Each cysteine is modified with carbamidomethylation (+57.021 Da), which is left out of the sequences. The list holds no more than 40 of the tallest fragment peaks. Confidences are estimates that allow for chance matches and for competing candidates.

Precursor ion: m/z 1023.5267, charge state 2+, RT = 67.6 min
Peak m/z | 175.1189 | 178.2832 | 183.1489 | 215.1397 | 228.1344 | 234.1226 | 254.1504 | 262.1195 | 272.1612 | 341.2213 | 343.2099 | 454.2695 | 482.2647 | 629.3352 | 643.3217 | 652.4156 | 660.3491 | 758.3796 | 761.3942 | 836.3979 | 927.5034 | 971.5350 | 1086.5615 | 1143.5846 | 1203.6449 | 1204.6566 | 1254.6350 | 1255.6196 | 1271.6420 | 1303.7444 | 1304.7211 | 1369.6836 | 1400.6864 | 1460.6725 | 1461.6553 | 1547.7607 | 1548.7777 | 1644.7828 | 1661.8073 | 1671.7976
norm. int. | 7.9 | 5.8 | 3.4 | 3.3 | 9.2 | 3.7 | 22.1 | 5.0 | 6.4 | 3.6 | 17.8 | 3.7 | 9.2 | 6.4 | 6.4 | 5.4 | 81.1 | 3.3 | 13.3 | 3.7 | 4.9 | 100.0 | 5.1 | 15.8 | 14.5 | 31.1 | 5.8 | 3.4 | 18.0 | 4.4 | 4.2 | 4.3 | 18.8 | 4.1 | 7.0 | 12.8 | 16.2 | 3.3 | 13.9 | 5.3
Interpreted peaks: 175.1189: y1 +R, 343.2099: y3 +PA, 660.3491: y6 +PGY, 761.3942: y7 +T, 971.5350: y9 +PL, 1086.5615: y10 +D, 1143.5846: y11 +G, 1271.6420: y12 +Q, 1400.6864: y13 +E, 1547.7607: y14 +F, 1661.8073: y15 +N, 272.1612: b3 +GTL, 643.3217: y6-NH3, 1644.7828: y15-NH3, 254.1504: b3-H2O, 482.2647: b5-NH3, 629.3352: b6-NH3, 758.3796: b7-NH3, 215.1397: internal TL, 228.1344: internal LN, 234.1226: internal NF-CO, 262.1195: internal NF, 341.2213: internal LLN
Candidates:
1. GTLLNFEQGDPLTPGYPAR 0.99
Modified residues: none | Monoisotopic mass: 2045.0218 Da | Bond coverage: 12 of 18 | Order not fixed by the main ion series: G1-L3, P11-L12, P14-Y16, P17-A18

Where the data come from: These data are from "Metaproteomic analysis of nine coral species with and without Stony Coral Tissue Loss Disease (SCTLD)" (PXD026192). Sample details: organism: Diploria labyrinthiformis; material: coral nubbin (tissue with skeleton). Enzymatic digestion was performed using trypsin. Which instrument? Orbitrap Fusion Lumos.